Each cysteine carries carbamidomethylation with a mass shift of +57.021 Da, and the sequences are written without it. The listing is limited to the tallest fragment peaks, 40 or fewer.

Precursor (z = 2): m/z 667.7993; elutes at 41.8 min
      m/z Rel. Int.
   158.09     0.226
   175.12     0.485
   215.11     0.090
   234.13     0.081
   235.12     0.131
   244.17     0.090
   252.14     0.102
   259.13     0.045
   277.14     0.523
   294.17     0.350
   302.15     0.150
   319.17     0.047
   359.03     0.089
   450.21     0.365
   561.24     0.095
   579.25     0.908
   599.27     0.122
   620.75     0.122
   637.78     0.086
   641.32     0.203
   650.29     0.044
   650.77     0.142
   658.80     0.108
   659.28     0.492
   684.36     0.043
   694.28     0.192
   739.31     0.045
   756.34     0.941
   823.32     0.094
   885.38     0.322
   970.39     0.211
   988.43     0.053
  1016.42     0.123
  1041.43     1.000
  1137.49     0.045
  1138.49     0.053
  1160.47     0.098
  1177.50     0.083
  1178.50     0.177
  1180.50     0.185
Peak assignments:
y1 +R: 175.12
y3 +SG: 319.17
y4 +M: 450.21
y5 +E: 579.25
y6 +D: 694.28
y7 +E: 823.32
y8 +F: 970.39
y9 +A: 1041.43
y10^2 +R: 599.27
b2 +HR: 294.17
b5 +AFE: 641.32
b6 +D: 756.34
b7 +E: 885.38
b8 +M: 1016.42
b10 +SG: 1160.47
y1-NH3: 158.09
y2-NH3: 215.11
y3-NH3: 302.15
y5-H2O: 561.24
y10-NH3: 1180.50
b2-NH3: 277.14
b6-NH3: 739.31
a8: 988.43
parent-H2O^2: 658.80
parent-NH3^2: 659.28
Ranking:
* HRAFEDEMSGR - 99%
PTMs: none
Matched intensity: 85%
Cleavages seen: 9 of 10
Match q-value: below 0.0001
Protein: Spectrin beta chain, non-erythrocytic 1 (SPTBN1, Q01082)
Protein positions: 680-690
Taxon: Homo sapiens
Neutral mass: 1333.584 Da
Order not fixed by the main ion series: S9-G10

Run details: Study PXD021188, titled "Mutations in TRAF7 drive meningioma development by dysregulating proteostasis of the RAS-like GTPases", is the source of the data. The analysed material came from Homo sapiens. Conditions of this sample: material: primary meningeal cells; extract: tryptic digest, total proteome. The digestion used trypsin. Acquisition was done on Q Exactive HF.